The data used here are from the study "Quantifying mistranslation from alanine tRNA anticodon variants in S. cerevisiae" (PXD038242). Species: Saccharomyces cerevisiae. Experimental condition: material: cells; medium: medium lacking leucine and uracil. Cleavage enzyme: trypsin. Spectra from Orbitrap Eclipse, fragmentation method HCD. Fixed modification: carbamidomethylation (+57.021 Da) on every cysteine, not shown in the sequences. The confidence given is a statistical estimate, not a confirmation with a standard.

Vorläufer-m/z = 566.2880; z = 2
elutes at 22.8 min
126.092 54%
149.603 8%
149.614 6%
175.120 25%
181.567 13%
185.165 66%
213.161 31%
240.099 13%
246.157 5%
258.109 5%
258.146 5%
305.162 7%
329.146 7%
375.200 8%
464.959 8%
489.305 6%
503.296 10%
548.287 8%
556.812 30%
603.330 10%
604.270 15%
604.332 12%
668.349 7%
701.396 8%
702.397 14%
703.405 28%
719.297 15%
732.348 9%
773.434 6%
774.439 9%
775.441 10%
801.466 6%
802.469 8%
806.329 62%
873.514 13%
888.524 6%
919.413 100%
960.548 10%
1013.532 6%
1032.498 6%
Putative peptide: VILSDNDEAR
Confidence: 99%
Modified residues: none; Formula: C46H78N14O19; Theoretical neutral mass: 1130.5568 Da; Precursor mass error: +4.1 ppm; Matched intensity: 49%; Source protein: Inhibitory regulator protein IRA1 (IRA1, P18963); Location: 1033-1042; Observed mass: 1130.561 Da; Residues whose order the peaks leave open: N6-D7
Fragment matches:
y(1): 175.120
y(2): 246.157
y(3): 375.200
y(5): 604.270
y(6): 719.297
y(7): 806.329
y(8): 919.413
y(9): 1032.498
b(2): 213.161
a(2): 185.165